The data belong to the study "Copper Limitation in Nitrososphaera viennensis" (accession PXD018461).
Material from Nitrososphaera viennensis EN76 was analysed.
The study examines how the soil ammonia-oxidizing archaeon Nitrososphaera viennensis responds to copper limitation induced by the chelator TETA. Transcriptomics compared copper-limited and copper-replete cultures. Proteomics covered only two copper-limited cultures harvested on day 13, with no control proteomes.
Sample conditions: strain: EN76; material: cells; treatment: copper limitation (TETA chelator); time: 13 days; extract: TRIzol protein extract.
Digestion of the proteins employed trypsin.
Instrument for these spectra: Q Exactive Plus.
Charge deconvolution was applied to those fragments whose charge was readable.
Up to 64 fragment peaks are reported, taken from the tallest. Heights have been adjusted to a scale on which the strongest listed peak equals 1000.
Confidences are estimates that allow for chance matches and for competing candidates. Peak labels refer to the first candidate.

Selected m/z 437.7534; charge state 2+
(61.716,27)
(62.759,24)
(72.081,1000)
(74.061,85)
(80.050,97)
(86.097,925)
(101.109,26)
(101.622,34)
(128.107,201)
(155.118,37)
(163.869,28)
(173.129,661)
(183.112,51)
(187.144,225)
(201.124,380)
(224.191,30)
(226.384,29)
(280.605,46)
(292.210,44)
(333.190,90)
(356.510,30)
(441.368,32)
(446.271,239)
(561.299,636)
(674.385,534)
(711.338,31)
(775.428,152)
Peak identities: y3 +SRA 333.190, y4 +I 446.271, y5 +D 561.299, y6 +I 674.385, y7 +T 775.428, b2 +VT 201.124, b2-H2O 183.112, a2 173.129, immonium V 72.081, immonium T 74.061, immonium L/I 86.097
Proposed peptide: VTIDISRA
Estimated confidence: almost certain
Chemical formula: C37H67N11O13; Explained intensity: 83%; Bonds covered: 5 of 7; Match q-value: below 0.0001; Protein: Uncharacterized protein (NVIE_010520, A0A060HF58); Residues: 100-107; Taxon: Nitrososphaera viennensis; Neutral mass: 873.492 Da